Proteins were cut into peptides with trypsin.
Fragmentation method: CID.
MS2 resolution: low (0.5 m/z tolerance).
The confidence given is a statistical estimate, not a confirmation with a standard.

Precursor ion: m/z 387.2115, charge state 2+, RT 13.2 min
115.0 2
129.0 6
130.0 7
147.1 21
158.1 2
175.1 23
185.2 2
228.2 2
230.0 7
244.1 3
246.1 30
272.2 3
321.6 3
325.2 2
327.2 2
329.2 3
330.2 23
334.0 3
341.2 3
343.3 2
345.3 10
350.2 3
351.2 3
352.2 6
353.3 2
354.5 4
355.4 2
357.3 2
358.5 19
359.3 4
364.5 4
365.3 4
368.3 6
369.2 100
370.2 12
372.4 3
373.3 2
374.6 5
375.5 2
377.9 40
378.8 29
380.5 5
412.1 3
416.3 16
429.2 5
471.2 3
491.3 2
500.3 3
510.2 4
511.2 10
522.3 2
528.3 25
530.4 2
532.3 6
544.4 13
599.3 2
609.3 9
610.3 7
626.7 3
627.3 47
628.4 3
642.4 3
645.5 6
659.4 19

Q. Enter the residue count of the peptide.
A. Number of residues: 8.

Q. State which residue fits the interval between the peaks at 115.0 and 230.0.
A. Difference 115.0, in line with aspartate (D) (residue mass 115.0).

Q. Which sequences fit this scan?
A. GGDQAVVK
P(correct): 99%
Lower-ranked matches: none close

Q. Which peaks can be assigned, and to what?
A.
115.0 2 b2
129.0 6 ?
130.0 7 ?
147.1 21 y1
158.1 2 ?
175.1 23 ?
185.2 2 ?
228.2 2 y2-H2O
230.0 7 b3
244.1 3 ?
246.1 30 y2
272.2 3 ?
321.6 3 ?
325.2 2 ?
327.2 2 ?
329.2 3 ?
330.2 23 y6(2+) or a4
334.0 3 ?
341.2 3 ?
343.3 2 ?
345.3 10 y3
350.2 3 ?
351.2 3 ?
352.2 6 ?
353.3 2 ?
354.5 4 ?
355.4 2 ?
357.3 2 ?
358.5 19 ?
359.3 4 ?
364.5 4 ?
365.3 4 ?
368.3 6 ?
369.2 100 ?
370.2 12 ?
372.4 3 ?
373.3 2 ?
374.6 5 ?
375.5 2 ?
377.9 40 precursor-H2O(2+)
378.8 29 ?
380.5 5 ?
412.1 3 b5-NH3
416.3 16 y4
429.2 5 b5
471.2 3 ?
491.3 2 ?
500.3 3 a6
510.2 4 b6-H2O
511.2 10 b6-NH3
522.3 2 ?
528.3 25 b6
530.4 2 ?
532.3 6 ?
544.4 13 y5
599.3 2 a7
609.3 9 b7-H2O
610.3 7 ?
626.7 3 ?
627.3 47 b7
628.4 3 b7 iso1
642.4 3 y6-NH3
645.5 6 ?
659.4 19 y6